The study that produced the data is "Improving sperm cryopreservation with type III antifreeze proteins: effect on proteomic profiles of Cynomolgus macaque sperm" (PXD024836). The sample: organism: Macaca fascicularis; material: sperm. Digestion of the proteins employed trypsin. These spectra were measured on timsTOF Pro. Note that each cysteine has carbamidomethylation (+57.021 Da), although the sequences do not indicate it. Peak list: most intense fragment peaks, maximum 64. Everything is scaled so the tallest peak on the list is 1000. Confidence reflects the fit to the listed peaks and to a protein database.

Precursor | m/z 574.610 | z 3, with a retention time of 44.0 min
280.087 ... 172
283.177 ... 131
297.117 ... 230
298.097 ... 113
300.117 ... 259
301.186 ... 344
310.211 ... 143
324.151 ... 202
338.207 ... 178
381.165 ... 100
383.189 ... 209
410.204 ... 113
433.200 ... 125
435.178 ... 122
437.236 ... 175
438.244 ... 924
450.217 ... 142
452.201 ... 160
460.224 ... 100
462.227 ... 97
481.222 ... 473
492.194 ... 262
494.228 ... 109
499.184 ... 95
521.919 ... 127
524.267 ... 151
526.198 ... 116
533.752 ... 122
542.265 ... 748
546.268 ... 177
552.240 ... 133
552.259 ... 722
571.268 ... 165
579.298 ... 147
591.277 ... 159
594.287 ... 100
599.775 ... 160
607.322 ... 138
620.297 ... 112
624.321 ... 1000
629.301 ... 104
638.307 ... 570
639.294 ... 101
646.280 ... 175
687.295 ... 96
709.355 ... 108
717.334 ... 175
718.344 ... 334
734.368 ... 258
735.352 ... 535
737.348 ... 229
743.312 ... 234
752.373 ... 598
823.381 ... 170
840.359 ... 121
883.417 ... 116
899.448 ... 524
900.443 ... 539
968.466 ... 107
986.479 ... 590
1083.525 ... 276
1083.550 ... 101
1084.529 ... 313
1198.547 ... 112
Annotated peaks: [(301.186, "y3+ +GPK"), (438.244, "y4+ +H"), (624.321, "y5+ +W"), (752.373, "y6+ +Q"), (899.448, "y7+ +F"), (986.479, "y8+ +S"), (1083.525, "y9+ +P"), (542.265, "y9++"), (1198.547, "y10+ +D"), (599.775, "y10++"), (298.097, "b3+ +N[-17.0265]AE"), (524.267, "b5+ +LI"), (639.294, "b6+ +D"), (823.381, "b8+ +PS"), (283.177, "y3-H2O+"), (735.352, "y6-NH3+"), (968.466, "y8-H2O+"), (533.752, "y9-NH3++"), (591.277, "y10-NH3++"), (280.087, "b3-H2O+"), (718.344, "b7-H2O+"), (300.117, "internal DPS"), (381.165, "internal WHG"), (452.201, "internal QWH"), (1084.529, "y9+ M+1")]
Candidates: {"N[-17.0265]AELIDPSFQWHGPK": "65%"}
Precursor neutral mass: 1720.808 Da